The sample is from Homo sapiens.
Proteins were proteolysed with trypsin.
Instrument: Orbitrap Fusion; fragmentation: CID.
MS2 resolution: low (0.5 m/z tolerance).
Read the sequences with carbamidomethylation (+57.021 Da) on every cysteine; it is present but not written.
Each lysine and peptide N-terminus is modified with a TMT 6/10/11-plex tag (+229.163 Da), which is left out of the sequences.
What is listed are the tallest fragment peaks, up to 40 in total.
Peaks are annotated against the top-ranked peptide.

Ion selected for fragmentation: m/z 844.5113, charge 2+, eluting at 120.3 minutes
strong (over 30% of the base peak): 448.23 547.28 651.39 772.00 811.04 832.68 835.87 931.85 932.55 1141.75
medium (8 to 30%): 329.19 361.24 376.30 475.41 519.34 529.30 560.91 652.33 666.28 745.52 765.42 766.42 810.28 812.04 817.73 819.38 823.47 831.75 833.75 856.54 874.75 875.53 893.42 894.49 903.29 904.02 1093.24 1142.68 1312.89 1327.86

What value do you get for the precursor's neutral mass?
A neutral mass of 1687.008 Da follows from (m/z − 1.00728) × 2.

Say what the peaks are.
376.30 -> y_1 +K, 475.41 -> y_2 +V, 745.52 -> y_5 +AQA, 832.68 -> y_6 +S, 931.85 -> y_7 +V, 1141.75 -> y_9 +PI, 1327.86 -> y_11 +SV, 361.24 -> b_1 +M, 448.23 -> b_2 +S, 547.28 -> b_3 +V, 856.54 -> b_6 +PIV, 1312.89 -> b_11, 519.34 -> a_3, 529.30 -> b_3-H2O or y_3-NH3, 835.87 -> parent-H2O++, 833.75 -> y_6 iso1

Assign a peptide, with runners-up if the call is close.
MSVPIVSAQAVK [very strong, 99%]

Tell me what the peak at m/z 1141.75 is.
At m/z 1141.75: y_9, corresponding to the last 9 residues (PIVSAQAVK), charge 1+.

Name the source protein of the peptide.
Protein lin-54 homolog (LIN54, Q6MZP7), residues 402 to 413.

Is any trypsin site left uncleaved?
The peptide contains none.

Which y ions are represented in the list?
y1, y2, y5, y6, y7, y9 and y11.